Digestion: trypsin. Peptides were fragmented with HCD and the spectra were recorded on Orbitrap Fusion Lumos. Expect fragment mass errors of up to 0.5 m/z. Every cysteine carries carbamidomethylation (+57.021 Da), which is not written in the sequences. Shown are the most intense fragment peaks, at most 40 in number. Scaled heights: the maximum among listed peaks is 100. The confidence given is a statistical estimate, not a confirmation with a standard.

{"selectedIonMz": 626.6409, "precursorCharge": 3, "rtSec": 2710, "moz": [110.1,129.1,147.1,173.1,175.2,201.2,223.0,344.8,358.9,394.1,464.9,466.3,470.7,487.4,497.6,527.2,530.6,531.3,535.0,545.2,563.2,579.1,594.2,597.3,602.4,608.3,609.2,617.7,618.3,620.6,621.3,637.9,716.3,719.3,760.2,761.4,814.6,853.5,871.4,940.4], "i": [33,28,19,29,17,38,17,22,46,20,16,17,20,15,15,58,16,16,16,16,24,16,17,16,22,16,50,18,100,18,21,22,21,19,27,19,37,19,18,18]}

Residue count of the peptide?
Residues: 17.

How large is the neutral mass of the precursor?
Using (m/z − 1.00728) × 3, the mass is 1876.901 Da.

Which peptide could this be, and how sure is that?
HLAQEHAGSEVDLSTQR, probability 99%

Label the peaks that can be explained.
175.2 y1
719.3 y6
814.6 y15++
871.4 y16++
579.1 b5
716.3 b6
358.9 b6++
394.1 b7++
466.3 b9++
637.9 b12++
223.0 a2
110.1 H immonium

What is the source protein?
Zinc finger protein 579 (Znf579, Q80VM4), residues 120 to 136 (other genes whose proteins hold it: 1).

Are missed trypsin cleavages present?
No, none.

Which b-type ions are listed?
b5, b6, b7, b9 and b12.

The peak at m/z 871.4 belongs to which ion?
The identity of the m/z 871.4 peak is y16++: the last 16 residues (LAQEHAGSEVDLSTQR), charge 2+.